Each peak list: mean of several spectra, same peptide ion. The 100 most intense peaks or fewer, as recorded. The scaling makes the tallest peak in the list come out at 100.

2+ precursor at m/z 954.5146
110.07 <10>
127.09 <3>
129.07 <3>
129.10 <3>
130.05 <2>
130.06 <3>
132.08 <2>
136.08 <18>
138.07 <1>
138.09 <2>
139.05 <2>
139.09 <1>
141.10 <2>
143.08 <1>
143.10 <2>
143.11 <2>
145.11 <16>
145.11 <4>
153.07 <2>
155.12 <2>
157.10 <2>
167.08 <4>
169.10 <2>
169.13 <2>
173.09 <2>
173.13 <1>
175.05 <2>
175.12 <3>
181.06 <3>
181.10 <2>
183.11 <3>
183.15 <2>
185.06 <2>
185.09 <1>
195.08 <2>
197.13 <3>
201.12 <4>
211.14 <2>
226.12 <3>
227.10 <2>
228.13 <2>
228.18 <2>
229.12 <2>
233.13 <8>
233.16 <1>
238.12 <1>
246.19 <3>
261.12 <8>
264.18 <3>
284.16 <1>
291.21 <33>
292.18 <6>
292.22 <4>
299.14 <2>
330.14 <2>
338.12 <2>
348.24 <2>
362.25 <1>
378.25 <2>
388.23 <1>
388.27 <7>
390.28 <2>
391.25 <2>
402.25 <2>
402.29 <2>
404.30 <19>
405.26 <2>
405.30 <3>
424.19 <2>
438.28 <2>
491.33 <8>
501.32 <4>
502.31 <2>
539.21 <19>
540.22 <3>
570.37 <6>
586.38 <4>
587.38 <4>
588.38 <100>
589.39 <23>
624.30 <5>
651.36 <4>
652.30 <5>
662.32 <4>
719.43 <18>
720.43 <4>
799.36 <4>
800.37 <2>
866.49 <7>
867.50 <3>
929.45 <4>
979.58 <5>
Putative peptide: [iTRAQ4plex]-FVPYYDLFMPSLK[iTRAQ4plex]
How sure: confident
Other possibilities: n/a
Modifications: an iTRAQ 4-plex tag on the N-terminus and an iTRAQ 4-plex tag on K13
Elemental formula: C89[13C]6H138N16[15N]2O21S
Calculated mass: 1907.0147 Da
Share of listed intensity explained: 72%
Order taken from the database: P3-Y4, Y5-D6
Ions assigned:
136.08: imm. Y
145.11: intact tag
157.10: int(PS-28)
167.08: int(PS-18)
169.13: int(VP-28)
173.13: int(SL-28)
183.11: int(SL-18)
185.09: int(PS)
197.13: int(VP)
201.12: int(SL)
229.12: int(DL)
233.13: int(PY-28)
261.12: int(PY)
264.18: a1
291.21: y1
292.18: b1
292.22: y1 M+1
391.25: b2
404.30: y2
405.30: y2 M+1
424.19: int(PYY)
491.33: y3
539.21: int(PYYD)
540.22: int(PYYD) M+1
570.37: y4-18
588.38: y4
589.39: y4 M+1
651.36: b4
652.30: int(PYYDL)
719.43: y5
720.43: y5 M+1
799.36: int(PYYDLF)
800.37: int(PYYDLF) M+1
866.49: y6
867.50: y6 M+1
929.45: b6
979.58: y7

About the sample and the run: Source organism: Plasmodium falciparum. Fragmentation = HCD.